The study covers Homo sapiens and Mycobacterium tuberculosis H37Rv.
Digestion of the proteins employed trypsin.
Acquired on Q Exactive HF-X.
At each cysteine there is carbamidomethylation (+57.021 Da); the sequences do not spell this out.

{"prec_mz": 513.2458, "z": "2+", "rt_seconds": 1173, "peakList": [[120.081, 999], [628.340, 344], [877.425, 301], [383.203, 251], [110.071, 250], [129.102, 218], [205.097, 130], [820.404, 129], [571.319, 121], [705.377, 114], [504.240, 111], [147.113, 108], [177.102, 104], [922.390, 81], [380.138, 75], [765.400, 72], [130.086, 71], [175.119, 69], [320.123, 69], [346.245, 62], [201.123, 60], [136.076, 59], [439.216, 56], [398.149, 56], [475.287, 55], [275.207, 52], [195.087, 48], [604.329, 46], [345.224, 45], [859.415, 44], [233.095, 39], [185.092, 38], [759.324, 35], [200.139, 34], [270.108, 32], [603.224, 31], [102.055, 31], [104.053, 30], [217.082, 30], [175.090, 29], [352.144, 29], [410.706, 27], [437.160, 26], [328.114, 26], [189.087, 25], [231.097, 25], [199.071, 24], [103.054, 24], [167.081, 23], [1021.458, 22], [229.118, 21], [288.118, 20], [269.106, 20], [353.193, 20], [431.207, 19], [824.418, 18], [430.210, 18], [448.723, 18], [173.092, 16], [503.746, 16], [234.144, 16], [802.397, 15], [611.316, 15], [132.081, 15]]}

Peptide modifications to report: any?
Modifications to report: none.

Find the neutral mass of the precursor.
1024.477 Da, where the mass equals 2 times (m/z − 1.00728).

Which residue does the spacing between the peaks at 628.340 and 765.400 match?
Observed 137.060, residue mass 137.059, matched to histidine (H).

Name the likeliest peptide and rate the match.
EMHGPEGLR
ID confidence: 99%
Also possible: n/a

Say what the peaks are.
  102.055 a1
  104.053 imm M
  110.071 imm H
  175.119 y1
  233.095 a2
  345.224 y3
  380.138 b3-H2O
  383.203 y7++
  398.149 b3
  437.160 b4-H2O
  448.723 y8++
  504.240 prec-H2O++
  571.319 y5
  611.316 y6-NH3
  628.340 y6
  765.400 y7

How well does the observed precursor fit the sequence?
The expected m/z is 513.2453, making the error +1.0 ppm.

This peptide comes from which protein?
Alpha-2-macroglobulin (A2M, P01023, Homo sapiens), residues 696 to 704.

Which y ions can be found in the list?
y1, y3, y5, y6, y7 and y8.